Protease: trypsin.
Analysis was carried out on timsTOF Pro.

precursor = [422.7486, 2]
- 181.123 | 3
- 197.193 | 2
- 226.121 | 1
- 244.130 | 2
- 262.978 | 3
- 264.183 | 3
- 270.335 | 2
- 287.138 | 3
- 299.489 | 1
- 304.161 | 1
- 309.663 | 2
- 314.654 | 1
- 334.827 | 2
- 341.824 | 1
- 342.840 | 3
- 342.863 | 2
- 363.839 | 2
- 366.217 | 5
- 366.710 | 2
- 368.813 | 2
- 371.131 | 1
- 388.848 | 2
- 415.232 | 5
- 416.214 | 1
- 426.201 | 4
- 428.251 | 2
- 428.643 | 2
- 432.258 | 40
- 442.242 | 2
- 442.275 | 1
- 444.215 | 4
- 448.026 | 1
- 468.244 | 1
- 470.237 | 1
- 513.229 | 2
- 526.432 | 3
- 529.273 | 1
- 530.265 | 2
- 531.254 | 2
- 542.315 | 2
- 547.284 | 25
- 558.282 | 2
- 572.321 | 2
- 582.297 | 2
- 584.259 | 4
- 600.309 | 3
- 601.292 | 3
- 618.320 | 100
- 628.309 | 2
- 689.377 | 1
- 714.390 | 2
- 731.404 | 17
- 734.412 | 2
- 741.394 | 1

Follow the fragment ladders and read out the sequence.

The precursor has m/z 422.7486 and charge 2+, which gives a neutral mass of 843.483 Da.

From the C-terminus, the y series, with water plus one proton (19.018) as its origin:
y2 304.161: +285.143 = a gap that could be E + R, or V + W
y3 432.258: +128.097 = K
y4 547.284: +115.026 = D
y5 618.320: +71.036 = A
y6 731.404: +113.084 = L/I
Interval from the last y ion to the full peptide (MH+): 113.09 = L/I

Together the steps give LLADK(285.143 Da), with each open stretch written as its mass. Any L could be I.

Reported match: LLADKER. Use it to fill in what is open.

285.143 Da is ER, whose residues add up to 285.144.
The peptide's calculated mass is 843.481 Da.

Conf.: high, 99%
Labelled peaks: 618.320: y(5), 432.258: y(3), 547.284: y(4), 731.404: y(6), 415.232: y(3)-17, 601.292: y(5)-17, 600.309: y(5)-18, 287.138: y(2)-17, 309.663: y(5)^2+, 244.130: int. DK, 428.251: int. LADK, 529.273: y(4)-18, 304.161: y(2)